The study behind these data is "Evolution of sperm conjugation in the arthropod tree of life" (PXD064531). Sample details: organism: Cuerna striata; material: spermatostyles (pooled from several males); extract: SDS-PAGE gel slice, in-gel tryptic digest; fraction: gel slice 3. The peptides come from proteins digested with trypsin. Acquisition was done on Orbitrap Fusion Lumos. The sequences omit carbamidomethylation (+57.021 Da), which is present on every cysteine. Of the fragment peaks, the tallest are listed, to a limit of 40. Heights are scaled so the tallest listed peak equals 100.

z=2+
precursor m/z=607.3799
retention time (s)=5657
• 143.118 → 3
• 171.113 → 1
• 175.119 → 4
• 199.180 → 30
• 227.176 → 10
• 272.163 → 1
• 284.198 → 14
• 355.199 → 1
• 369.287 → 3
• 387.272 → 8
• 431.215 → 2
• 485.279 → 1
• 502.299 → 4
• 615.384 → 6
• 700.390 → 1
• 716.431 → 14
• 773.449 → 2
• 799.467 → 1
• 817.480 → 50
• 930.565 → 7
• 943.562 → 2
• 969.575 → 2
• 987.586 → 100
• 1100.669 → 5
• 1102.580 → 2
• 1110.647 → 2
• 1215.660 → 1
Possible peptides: {"LIGITTLDVIR": "near certain, 99%"}
Precursor error: +0.9 ppm; Bonds covered: 9 of 10; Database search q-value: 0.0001
Fragment annotation:
175.119	y1
387.272	y3
502.299	y4
615.384	y5
716.431	y6
817.480	y7
930.565	y8
987.586	y9
1100.669	y10
227.176	b2
284.198	b3
799.467	y7-H2O
969.575	y9-H2O
199.180	a2
143.118	int IG-CO
171.113	int IG
272.163	int GIT
431.215	int TTLD